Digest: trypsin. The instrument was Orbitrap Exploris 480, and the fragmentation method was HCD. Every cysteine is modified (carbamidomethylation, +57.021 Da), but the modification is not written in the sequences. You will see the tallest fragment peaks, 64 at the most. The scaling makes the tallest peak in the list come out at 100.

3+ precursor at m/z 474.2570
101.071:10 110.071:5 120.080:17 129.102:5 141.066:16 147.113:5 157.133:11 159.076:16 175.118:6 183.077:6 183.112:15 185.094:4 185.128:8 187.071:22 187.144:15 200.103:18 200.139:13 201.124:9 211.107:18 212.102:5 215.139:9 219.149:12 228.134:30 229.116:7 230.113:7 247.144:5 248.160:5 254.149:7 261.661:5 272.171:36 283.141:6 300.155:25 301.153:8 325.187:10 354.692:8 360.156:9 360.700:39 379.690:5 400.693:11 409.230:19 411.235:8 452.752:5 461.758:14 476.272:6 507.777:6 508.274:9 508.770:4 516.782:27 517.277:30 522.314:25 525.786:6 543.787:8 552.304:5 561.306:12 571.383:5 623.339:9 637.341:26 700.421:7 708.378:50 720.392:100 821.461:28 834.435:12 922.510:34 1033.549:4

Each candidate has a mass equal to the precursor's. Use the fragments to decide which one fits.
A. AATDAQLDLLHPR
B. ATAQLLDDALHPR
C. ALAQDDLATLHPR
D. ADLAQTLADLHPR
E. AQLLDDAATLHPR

D. b and y ion matches: 5 for A, 7 for B, 8 for C, 16 for D and 6 for E.

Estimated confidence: secure, 99%
Fragment annotation:
mz,ion
101.071,imm. Q
110.071,imm. H
157.133,internal LA-28
159.076,a2
175.118,y1
185.128,internal LA
187.071,b2
187.144,internal TL-28
200.103,internal AQ
201.124,internal DL-28
212.102,internal QT-18
215.139,internal TL
229.116,internal DL
230.113,internal QT
261.661,y4^2
272.171,y2
300.155,b3
354.692,y6^2
409.230,y3
411.235,y7^2
452.752,y8-18^2
461.758,y8^2
516.782,y9-18^2
517.277,y9-17^2
522.314,y4
525.786,y9^2
552.304,y10-18^2
561.306,y10^2
637.341,y5
708.378,y6
821.461,y7
922.510,y8
1033.549,y9-17
Probable second peptide in the scan: INPFDLTK (2+, m/z 474.26): y1 147.113, b2 228.134, y2 248.160, b3 325.187, y4 476.272, y5 623.339, y6 720.392, y7 834.435